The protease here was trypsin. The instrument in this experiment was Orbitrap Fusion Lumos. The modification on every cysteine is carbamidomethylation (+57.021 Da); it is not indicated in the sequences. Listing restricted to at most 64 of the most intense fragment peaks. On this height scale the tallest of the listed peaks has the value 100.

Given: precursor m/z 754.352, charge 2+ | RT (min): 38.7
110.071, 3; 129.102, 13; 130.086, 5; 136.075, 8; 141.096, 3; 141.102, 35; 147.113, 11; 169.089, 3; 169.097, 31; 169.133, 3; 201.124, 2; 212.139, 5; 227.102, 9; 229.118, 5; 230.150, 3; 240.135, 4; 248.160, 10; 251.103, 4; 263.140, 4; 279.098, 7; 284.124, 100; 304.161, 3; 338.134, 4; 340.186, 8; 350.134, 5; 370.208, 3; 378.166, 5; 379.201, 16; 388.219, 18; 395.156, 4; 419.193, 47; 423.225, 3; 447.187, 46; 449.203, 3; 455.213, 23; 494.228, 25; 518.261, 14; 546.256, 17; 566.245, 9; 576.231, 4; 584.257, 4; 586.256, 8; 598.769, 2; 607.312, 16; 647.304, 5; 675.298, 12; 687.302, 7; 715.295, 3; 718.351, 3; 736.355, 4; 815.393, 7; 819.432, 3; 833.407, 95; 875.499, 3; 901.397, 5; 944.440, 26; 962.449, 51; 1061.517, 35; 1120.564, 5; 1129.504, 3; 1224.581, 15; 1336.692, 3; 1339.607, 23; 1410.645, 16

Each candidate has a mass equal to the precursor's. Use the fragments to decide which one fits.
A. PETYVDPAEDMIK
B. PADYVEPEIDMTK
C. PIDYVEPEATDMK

Best fit: B

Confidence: confident, 99%
Annotated peaks:
| m/z | ion |
|---|---|
| 129.102 | y1-H2O |
| 130.086 | y1-NH3 |
| 136.075 | Imm-Y |
| 141.102 | a2 |
| 147.113 | y1 |
| 169.097 | b2 |
| 201.124 | VE-CO internal |
| 227.102 | EP internal |
| 229.118 | VE internal |
| 230.150 | y2-H2O |
| 248.160 | y2 |
| 251.103 | DY-CO internal |
| 263.140 | YV internal |
| 279.098 | DY internal |
| 284.124 | b3 |
| 340.186 | PEI internal |
| 350.134 | ADY internal |
| 378.166 | DYV internal |
| 379.201 | y3 |
| 419.193 | a4 |
| 447.187 | b4 |
| 449.203 | ADYV internal |
| 455.213 | VEPE internal |
| 494.228 | y4 |
| 518.261 | a5 |
| 546.256 | b5 |
| 586.256 | PEIDM internal |
| 607.312 | y5 |
| 647.304 | a6 |
| 675.298 | b6 |
| 687.302 | PEIDMT internal |
| 736.355 | y6 |
| 815.393 | y7-H2O |
| 833.407 | y7 |
| 901.397 | b8 |
| 944.440 | y8-H2O |
| 962.449 | y8 |
| 1061.517 | y9 |
| 1129.504 | b10 |
| 1224.581 | y10 |
| 1339.607 | y11 |
| 1410.645 | y12 |